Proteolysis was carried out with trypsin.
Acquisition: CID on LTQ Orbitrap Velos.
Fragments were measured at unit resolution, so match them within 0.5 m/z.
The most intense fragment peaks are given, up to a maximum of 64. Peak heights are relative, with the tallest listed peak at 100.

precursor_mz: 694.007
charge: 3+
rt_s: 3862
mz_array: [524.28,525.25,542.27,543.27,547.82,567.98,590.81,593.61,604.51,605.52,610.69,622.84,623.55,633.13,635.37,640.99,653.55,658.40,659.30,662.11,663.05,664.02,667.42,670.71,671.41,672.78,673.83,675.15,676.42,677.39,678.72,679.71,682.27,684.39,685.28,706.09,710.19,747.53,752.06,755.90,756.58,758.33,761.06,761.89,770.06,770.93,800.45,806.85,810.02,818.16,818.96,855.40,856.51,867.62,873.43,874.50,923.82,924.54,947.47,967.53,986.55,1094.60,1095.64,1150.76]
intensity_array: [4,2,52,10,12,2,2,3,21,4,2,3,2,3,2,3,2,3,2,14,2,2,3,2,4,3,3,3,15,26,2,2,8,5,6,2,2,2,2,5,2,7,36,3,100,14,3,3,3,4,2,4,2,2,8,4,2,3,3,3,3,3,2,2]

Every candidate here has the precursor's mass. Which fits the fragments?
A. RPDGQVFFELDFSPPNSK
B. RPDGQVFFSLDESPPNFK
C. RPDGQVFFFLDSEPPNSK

RPDGQVFFFLDSEPPNSK, labeled C.

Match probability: 99%
Matched peaks: y5-H2O = 524.28 | y5 = 542.27 | y5 M+1 = 543.27 | b9^2+ = 547.82 | b10^2+ = 604.51 | b6-H2O = 635.37 | b11^2+ = 662.11 | y6 = 671.41 | y7 = 758.33 | b13-H2O^2+ = 761.06 | b13^2+ = 770.06 | b7 = 800.45 | y8-H2O = 855.40 | y8-H2O M+1 = 856.51 | y8 = 873.43 | y8 M+1 = 874.50 | b8 = 947.47 | b17^2+ = 967.53 | y9 = 986.55 | b9 = 1094.60 | b9 M+1 = 1095.64